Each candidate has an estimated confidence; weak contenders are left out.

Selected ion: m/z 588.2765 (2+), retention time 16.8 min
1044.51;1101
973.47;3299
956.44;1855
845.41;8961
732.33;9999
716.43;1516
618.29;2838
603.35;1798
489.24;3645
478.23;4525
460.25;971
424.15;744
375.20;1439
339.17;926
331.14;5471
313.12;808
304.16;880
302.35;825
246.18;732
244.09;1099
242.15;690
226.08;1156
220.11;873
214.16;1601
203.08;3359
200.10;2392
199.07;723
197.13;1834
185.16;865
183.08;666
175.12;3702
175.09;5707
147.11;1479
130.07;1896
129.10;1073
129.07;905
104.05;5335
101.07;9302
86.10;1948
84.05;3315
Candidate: MAQLNENAER - 0.99
Modifications: none
Molecular formula: C46H78N16O18S
Monoisotopic mass: 1174.5401 Da
Bond coverage: 9 of 9
Cleavage: one end was not made by the enzyme
Fragment assignments: 84.05 imm E-H2O, 86.10 imm L/I, 101.07 imm Q, 104.05 imm M, 175.09 a2, 175.12 y1, 200.10 AQ internal, 203.08 b2, 214.16 QL-CO internal, 226.08 NE-H2O internal, 242.15 QL internal, 244.09 NE internal, 304.16 y2, 331.14 b3, 375.20 y3, 478.23 y8-H2O²⁺, 489.24 y4, 618.29 y5, 732.33 y6, 845.41 y7, 956.44 y8-NH3, 973.47 y8, 1044.51 y9

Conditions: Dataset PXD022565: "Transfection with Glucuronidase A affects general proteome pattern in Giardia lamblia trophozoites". In terms of species, the sample is from Giardia duodenalis assemblage B. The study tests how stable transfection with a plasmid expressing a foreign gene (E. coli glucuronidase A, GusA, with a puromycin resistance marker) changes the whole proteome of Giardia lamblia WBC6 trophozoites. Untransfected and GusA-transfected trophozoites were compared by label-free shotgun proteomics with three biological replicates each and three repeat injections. The sample: strain: WBC6; material: trophozoites; genotype: wild type (untransfected); medium: modified TYI-S-33. Proteolytic enzyme: trypsin. Instrument: Q Exactive HF (fragmentation by HCD).